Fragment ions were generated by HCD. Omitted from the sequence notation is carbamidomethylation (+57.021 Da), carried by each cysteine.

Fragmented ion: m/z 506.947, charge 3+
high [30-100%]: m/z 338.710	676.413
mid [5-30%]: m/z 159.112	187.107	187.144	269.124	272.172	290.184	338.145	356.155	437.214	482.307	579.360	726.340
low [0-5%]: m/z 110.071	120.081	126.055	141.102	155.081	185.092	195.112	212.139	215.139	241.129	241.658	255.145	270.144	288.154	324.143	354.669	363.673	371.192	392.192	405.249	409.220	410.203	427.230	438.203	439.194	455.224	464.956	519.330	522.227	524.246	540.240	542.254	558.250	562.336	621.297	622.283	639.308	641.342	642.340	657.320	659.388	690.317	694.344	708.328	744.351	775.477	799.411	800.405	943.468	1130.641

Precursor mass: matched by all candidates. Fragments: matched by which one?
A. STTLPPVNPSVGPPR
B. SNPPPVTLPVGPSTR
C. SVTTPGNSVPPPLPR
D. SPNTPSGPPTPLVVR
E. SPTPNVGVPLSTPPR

C: SVTTPGNSVPPPLPR.

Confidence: 99%
Fragment assignments: int PG (155.08) | a2 (159.11) | b2 (187.11) | int PP (195.11) | y4²⁺ (241.66) | y2-NH3 (255.15) | int PGN (269.12) | b3-H2O (270.14) | y2 (272.17) | b3 (288.15) | y5²⁺ (290.18) | y6²⁺ (338.71) | int PGNS (356.16) | b4-H2O (371.19) | int PPPL (405.25) | int PGNSV (455.22) | y4 (482.31) | y5-NH3 (562.34) | y5 (579.36) | b7-H2O (639.31) | b7 (657.32) | y6-NH3 (659.39) | y6 (676.41) | b8-H2O (726.34) | b8 (744.35) | y7 (775.48)